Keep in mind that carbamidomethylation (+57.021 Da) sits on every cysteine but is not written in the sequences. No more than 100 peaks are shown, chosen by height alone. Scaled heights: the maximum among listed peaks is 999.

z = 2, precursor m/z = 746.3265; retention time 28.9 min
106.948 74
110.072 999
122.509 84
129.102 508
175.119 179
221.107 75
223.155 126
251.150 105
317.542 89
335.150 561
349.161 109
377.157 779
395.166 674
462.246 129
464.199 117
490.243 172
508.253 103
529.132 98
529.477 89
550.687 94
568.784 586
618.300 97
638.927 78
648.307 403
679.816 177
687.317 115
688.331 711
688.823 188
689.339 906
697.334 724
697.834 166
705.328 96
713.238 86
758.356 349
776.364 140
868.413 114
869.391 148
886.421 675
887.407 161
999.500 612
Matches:
1. EQHLQS[+79.9663]PKECR (99%)
PTMs: phosphorylation on S6; Monoisotopic mass: 1490.6337 Da; Mass error: +3.2 ppm; Intensity explained: 69%; Cleavages seen: 6 of 10; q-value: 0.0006; Protein's organism: Homo sapiens
Peak identities: {"175.119": "y1 +R", "335.150": "y2 +C", "464.199": "y3 +E", "689.339": "y5 +PK", "395.166": "b3 +EQH", "508.253": "b4 +L", "758.356": "y6-98", "886.421": "y7-98", "999.500": "y8-98", "568.784": "y9-98^2", "377.157": "b3-18", "490.243": "b4-18", "618.300": "b5-18", "705.328": "b6-98", "697.334": "precursor-98^2", "223.155": "int(HL-28)", "251.150": "int(HL)", "110.072": "immonium H", "697.834": "precursor-98^2+i"}

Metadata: This sample is of Homo sapiens origin. Conditions of this sample: health: multiple myeloma; strain: MM.1S; extract: phosphopeptide enrichment (Fe3+-IMAC). The proteins had been digested by trypsin. Peptides were fragmented with HCD and the spectra were recorded on Q Exactive Plus.